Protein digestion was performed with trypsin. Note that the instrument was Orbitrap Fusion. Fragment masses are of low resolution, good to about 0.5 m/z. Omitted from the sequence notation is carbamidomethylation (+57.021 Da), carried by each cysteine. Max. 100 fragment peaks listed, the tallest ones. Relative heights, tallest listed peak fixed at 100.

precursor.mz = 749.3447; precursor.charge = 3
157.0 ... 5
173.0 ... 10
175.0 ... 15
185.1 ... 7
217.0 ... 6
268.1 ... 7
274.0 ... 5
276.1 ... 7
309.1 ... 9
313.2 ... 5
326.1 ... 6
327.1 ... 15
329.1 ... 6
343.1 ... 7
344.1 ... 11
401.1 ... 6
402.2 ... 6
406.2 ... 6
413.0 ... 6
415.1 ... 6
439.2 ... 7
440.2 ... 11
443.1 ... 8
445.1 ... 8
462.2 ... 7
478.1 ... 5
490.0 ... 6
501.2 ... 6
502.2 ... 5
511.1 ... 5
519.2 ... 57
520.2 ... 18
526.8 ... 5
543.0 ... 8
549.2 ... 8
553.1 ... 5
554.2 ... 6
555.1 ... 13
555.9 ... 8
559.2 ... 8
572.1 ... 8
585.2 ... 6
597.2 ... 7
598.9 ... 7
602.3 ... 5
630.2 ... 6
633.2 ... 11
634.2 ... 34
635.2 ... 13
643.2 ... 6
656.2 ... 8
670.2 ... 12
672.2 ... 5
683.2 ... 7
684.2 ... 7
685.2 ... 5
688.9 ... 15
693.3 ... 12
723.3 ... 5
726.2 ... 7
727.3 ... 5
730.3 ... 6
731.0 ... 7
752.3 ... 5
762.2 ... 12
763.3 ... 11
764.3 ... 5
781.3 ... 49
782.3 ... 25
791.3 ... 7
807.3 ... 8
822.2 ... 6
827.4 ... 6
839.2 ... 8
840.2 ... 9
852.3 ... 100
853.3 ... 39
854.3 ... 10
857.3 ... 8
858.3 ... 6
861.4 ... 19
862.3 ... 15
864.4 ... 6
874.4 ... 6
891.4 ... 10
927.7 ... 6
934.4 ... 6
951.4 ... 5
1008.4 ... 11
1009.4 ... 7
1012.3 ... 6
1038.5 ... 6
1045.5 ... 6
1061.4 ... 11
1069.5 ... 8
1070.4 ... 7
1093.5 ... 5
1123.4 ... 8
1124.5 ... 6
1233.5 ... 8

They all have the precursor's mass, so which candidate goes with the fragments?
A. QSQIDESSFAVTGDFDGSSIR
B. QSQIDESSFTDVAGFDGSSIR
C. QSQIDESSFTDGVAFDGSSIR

C: QSQIDESSFTDGVAFDGSSIR.

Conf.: confident
Peak labels:
157.0  y1-H2O
175.0  y1
326.1  b3-H2O
327.1  b3-NH3
344.1  b3
439.2  b4-H2O
440.2  b4-NH3
462.2  y4
501.2  y5-H2O
519.2  y5
520.2  y5 iso1
555.1  b5-NH3
572.1  b5
634.2  y6
635.2  y6 iso1
683.2  b6-H2O
688.9  b13-H2O(2+)
781.3  y7
782.3  y7 iso1
852.3  y8
853.3  y8 iso1
857.3  b8-H2O
864.4  b16(2+)
934.4  y9-NH3
951.4  y9
1008.4  y10
1009.4  y10 iso1
1123.4  y11 or b10